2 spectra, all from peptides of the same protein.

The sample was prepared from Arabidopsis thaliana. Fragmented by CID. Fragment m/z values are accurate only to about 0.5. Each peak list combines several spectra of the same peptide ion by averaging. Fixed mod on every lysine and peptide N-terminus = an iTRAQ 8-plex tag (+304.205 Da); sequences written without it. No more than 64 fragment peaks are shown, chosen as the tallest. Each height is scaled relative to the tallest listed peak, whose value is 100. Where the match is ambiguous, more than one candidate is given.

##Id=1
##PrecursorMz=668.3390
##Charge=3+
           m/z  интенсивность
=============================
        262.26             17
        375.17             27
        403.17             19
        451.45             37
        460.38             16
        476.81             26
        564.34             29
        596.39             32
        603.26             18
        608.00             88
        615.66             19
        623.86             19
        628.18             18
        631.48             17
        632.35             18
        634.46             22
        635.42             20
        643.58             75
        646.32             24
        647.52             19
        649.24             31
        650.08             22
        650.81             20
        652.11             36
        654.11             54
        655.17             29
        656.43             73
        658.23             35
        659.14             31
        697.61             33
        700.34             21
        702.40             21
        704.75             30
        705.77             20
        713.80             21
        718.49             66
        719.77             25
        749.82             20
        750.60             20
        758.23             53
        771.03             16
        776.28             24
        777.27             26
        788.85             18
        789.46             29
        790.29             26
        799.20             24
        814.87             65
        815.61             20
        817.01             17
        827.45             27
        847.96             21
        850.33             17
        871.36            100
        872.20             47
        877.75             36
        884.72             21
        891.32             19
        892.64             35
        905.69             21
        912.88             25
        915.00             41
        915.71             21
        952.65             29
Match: QYTPEQYADDLISR
Match confidence: high, 99%
Could also be: -
Peak assignments: {"262.26": "y_2", "375.17": "y_3", "603.26": "y_5", "718.49": "y_6", "789.46": "y_7", "952.65": "y_8", "476.81": "y_8 2+", "654.11": "y_11 2+", "704.75": "y_12 2+", "596.39": "b_2", "697.61": "b_3", "608.00": "b_7 2+", "643.58": "b_8 2+", "814.87": "b_11 2+", "871.36": "b_12 2+", "915.00": "b_13 2+"}

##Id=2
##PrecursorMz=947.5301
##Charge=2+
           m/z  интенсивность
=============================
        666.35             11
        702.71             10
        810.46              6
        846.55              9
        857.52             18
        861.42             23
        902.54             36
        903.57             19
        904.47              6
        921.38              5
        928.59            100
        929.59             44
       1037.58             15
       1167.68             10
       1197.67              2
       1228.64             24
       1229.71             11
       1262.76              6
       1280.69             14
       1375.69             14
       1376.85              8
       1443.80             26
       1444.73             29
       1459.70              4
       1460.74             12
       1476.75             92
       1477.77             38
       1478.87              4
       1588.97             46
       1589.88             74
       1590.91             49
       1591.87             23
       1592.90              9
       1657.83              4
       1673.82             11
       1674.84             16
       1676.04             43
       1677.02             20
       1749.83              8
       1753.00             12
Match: ITFSGQVENYK
Match confidence: high, 99%
Could also be: -
Peak assignments: {"857.52": "y_4", "1228.64": "y_8", "1375.69": "y_9", "1476.75": "y_10", "666.35": "b_3", "810.46": "b_5", "1037.58": "b_7", "1280.69": "b_9", "1443.80": "b_10", "1459.70": "y_10-NH3", "921.38": "b_6-NH3", "1262.76": "b_9-H2O", "1229.71": "y_8 M+1", "1376.85": "y_9 M+1", "1444.73": "b_10 M+1", "1477.77": "y_10 M+1"}

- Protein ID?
  GDSL esterase/lipase At1g29660 (At1g29660, Q9C7N5).

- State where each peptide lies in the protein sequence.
  ITFSGQVENYK (127-137), QYTPEQYADDLISR (186-199).

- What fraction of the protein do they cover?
  25 of 364 residues; coverage 7%.